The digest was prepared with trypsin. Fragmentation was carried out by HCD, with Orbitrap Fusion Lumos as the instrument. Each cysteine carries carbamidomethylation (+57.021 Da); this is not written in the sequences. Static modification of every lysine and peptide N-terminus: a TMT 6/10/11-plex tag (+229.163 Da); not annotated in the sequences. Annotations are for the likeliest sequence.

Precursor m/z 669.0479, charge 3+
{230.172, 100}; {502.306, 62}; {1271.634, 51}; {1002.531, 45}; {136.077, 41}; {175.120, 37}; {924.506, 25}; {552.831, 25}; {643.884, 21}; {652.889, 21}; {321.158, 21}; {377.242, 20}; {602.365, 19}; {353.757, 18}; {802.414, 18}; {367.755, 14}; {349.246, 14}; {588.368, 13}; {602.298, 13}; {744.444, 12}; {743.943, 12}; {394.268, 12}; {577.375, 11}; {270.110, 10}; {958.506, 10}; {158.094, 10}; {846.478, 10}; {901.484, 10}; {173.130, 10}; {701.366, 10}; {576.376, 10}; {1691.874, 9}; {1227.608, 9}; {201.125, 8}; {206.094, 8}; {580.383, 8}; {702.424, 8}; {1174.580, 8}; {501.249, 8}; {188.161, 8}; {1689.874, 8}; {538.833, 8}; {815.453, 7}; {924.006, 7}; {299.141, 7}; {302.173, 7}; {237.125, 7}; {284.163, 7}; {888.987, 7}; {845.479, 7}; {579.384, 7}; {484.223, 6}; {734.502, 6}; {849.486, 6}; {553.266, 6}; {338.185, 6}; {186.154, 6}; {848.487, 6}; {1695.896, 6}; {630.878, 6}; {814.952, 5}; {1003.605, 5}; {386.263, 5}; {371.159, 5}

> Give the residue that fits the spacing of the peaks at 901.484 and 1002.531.
The gap equals 101.047 and corresponds to threonine (T), which has a residue mass of 101.048.

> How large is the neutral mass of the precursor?
2004.122 Da, i.e. (m/z − 1.00728) × 3.

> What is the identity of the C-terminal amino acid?
Arginine [R].

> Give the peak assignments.
- y1, 175.120
- y2, 338.185
- y3, 501.249
- y4, 602.298
- y5, 701.366
- y6, 802.414
- y7, 901.484
- y8, 1002.531
- y10, 1174.580
- y11, 1271.634
- y12^2, 814.952
- b1, 377.242
- b2, 734.502
- b2^2, 367.755
- b5, 1003.605
- b5^2, 502.306
- b6^2, 552.831
- b7^2, 602.365
- b8^2, 652.889
- b9^2, 702.424
- y1-17, 158.094
- y2-17, 321.158
- y3-17, 484.223
- b8-18^2, 643.884
- b10-18^2, 743.943
- a1, 349.246
- int TV-28, 173.130
- int TV, 201.125
- int PGD, 270.110
- int TVT-18, 284.163
- int TVT, 302.173
- int PGDT, 371.159
- Imm-Y, 136.077
- intact tag, 230.172
- b10-18^2 iso1, 744.444
- y12^2 iso1, 815.453

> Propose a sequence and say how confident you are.
FKPGDTVTVTYYR
Conf.: 99%
Other candidates: none

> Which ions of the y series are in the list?
y1, y2, y3, y4, y5, y6, y7, y8, y10, y11 and y12.